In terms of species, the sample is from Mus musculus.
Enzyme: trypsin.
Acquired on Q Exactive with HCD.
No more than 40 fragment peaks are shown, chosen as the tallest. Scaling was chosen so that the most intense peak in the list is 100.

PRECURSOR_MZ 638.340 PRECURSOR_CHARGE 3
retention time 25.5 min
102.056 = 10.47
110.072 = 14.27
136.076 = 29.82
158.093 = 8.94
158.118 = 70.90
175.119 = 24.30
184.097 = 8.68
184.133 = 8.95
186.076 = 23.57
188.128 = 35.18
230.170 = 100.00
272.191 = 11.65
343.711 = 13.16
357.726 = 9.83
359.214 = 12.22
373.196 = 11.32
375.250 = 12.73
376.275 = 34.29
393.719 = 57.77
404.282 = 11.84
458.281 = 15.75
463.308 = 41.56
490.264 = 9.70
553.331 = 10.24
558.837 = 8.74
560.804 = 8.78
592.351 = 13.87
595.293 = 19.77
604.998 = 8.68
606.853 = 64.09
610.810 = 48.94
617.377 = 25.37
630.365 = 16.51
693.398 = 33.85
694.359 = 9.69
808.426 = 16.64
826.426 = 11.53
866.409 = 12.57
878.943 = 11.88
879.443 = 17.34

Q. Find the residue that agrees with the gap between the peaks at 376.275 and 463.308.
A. The separation is 87.033, consistent with serine (S) at residue mass 87.032.

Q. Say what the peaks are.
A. 376.275 [y_1], 463.308 [y_2], 592.351 [y_3], 693.398 [y_4], 808.426 [y_5], 458.281 [b_1], 393.719 [b_4²⁺], 610.810 [b_8²⁺], 826.426 [b_5-NH3], 102.056 [E immonium], 136.076 [Y immonium], 230.170 [cleaved tag]

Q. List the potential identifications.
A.
- [+229.1629]-K[+100.0160]RGDGYVDTESK[+229.1629], probable, 90%

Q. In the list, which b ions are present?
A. b1, b4 and b8.